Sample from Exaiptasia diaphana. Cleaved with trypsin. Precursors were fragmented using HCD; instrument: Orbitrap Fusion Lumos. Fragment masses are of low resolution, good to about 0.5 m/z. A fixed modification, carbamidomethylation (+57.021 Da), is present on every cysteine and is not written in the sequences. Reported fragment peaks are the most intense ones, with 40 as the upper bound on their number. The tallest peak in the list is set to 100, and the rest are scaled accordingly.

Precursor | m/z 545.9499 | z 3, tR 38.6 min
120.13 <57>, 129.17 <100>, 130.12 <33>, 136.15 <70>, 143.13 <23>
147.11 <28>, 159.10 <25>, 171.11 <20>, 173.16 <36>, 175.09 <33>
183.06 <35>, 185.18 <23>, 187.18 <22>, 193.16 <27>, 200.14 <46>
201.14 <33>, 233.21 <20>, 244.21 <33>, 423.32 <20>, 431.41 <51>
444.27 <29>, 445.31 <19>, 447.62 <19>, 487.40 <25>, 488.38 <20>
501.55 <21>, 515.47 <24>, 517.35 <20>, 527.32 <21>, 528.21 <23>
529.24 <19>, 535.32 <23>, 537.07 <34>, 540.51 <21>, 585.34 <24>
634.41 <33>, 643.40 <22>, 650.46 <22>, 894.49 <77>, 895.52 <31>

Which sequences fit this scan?
1. AQEWKVPYVETSAK (prob. 99%)

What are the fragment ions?
- 129.17: y1-H2O
- 136.15: Imm-Y
- 147.11: y1
- 159.10: Imm-W
- 183.06: b2-NH3
- 200.14: b2
- 447.62: y8 2+
- 517.35: y5-H2O
- 535.32: y5
- 634.41: y6
- 643.40: b5
- 894.49: y8
- 895.52: y8 isotope

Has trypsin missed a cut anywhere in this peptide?
The enzyme failed to cut after K5, giving a count of 1.

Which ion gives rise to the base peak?
What appears at m/z 129.17 is y1-H2O, namely the last residue (K), charge 1+ after loss of water.

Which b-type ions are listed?
b2 and b5.

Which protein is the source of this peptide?
small monomeric GTPase (A0A913Y094), residues 144 to 157.